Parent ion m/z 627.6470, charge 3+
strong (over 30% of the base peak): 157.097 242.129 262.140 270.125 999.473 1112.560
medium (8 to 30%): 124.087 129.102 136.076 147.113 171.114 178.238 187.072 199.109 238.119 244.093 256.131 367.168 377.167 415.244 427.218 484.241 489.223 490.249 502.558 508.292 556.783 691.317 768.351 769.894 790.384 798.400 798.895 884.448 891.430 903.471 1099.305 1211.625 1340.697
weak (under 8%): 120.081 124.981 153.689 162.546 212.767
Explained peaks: a(2) (129.10), y(1) (147.11), b(2) (157.10), int. PT-CO (171.11), int. GE (187.07), int. PT (199.11), int. GPT-H2O (238.12), int. GEG (244.09), int. GPT (256.13), y(2) (262.14), y(3) (377.17), int. PTEV (427.22), y(4) (490.25), y(10)++ (556.78), y(14)++ (769.89), y(15)++ (798.40), y(15)++ M+1 (798.90), y(8) (884.45), y(17)++ (891.43), y(9) (999.47), y(10) (1112.56), y(11) (1211.63)
Shortlist:
1) VGEGPTEVLDGSHLLN(deam)DK (prob. 0.99)
PTMs: deamidation on N16
Chemical formula: C80H129N21O31
Share of listed intensity explained: 60%
Cleavages seen: 12 of 17
Neutral mass: 1879.919 Da
Stretches of unproven order: P5-E7, G11-L14

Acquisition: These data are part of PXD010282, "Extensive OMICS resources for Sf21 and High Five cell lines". Species in the dataset: Spodoptera frugiperda and Trichoplusia ni. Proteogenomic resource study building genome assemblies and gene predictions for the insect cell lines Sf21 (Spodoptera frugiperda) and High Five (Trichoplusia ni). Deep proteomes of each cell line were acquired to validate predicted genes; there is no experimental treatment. Sample conditions: strain: High Five; material: cells; extract: tryptic peptides, high pH reversed-phase prefractionated; method: MaxQuant Andromeda peak list, HCD FTMS. Proteins were proteolysed with trypsin. Note that fragments of known charge are reported as if singly charged.